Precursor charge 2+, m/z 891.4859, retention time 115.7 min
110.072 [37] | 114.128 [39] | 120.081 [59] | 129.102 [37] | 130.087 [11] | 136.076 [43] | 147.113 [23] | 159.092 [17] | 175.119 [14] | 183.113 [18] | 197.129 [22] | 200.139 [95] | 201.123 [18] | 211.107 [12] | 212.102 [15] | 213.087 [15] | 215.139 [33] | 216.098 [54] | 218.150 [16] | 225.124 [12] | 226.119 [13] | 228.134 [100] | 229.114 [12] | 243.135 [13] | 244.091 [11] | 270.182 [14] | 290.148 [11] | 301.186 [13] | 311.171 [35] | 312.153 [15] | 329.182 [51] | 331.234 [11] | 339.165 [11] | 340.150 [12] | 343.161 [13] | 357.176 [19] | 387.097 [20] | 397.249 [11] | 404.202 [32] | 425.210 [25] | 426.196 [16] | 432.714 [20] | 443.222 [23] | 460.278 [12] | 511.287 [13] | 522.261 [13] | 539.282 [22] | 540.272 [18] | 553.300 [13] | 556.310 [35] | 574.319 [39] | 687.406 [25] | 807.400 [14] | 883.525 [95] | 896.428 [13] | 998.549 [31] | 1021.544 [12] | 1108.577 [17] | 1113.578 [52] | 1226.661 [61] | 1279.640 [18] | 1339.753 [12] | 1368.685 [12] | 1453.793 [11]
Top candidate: NLTNILDDPVINELAK
Estimated confidence: confident, 99%
Elemental formula: C78H132N20O27
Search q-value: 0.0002
Source protein: DNA primase (GEV33_007117, A0A8J6LCN9)
Residues: 235-250
Peaks accounted for: 147.11 (y1), 218.15 (y2), 331.23 (y3), 460.28 (y4), 574.32 (y5), 687.41 (y6), 883.53 (y8), 998.55 (y9), 1113.58 (y10), 1226.66 (y11), 1339.75 (y12), 1453.79 (y13), 228.13 (b2), 329.18 (b3), 443.22 (b4), 556.31 (b5), 129.10 (y1-H2O), 130.09 (y1-NH3), 201.12 (y2-NH3), 211.11 (b2-NH3), 311.17 (b3-H2O), 312.15 (b3-NH3), 425.21 (b4-H2O), 426.20 (b4-NH3), 539.28 (b5-NH3), 200.14 (a2), 301.19 (a3), 197.13 (PV internal), 213.09 (DP internal), 215.14 (LT internal), 216.10 (TN internal), 225.12 (EL-H2O internal), 243.14 (EL internal), 244.09 (NE internal), 339.17 (INE-H2O internal), 357.18 (INE internal), 553.30 (PVINE internal)

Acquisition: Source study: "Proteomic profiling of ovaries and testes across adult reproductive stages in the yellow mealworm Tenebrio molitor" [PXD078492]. Biological source: Tenebrio molitor. The proteins underwent trypsin digestion. Instrument and fragmentation method: Q Exactive HF, HCD.